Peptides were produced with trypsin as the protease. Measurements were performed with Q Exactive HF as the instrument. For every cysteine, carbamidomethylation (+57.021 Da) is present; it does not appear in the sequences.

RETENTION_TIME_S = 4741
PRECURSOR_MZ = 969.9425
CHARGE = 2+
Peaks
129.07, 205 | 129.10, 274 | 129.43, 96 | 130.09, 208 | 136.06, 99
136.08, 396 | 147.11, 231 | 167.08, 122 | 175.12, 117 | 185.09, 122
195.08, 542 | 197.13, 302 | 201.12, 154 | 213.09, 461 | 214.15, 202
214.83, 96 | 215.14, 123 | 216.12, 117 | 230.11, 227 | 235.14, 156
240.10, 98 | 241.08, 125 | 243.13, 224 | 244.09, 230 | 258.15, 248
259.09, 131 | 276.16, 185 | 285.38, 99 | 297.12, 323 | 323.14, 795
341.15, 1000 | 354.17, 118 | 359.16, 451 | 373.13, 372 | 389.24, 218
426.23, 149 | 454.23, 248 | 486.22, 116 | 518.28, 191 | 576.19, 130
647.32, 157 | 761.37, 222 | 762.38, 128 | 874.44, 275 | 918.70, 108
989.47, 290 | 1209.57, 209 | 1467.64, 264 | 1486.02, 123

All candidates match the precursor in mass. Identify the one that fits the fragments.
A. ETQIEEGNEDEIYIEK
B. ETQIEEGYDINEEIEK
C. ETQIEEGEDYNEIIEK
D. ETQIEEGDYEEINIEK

B
Matching b and y ions: 6 for A, 11 for B, 6 for C and 7 for D.

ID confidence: 99%
Peak annotations: 129.10: y1-H2O; 130.09: y1-NH3; 136.08: Y immonium; 147.11: y1; 213.09: b2-H2O; 230.11: internal TQ; 241.08: internal EE-H2O; 243.13: internal IE; 244.09: internal NE; 258.15: y2-H2O; 259.09: internal EE; 276.16: y2; 341.15: b3-H2O; 359.16: b3; 373.13: internal NEE; 389.24: y3; 454.23: b4-H2O; 486.22: internal INEE; 518.28: y4; 647.32: y5; 761.37: y6; 874.44: y7; 989.47: y8; 1209.57: y10; 1467.64: y12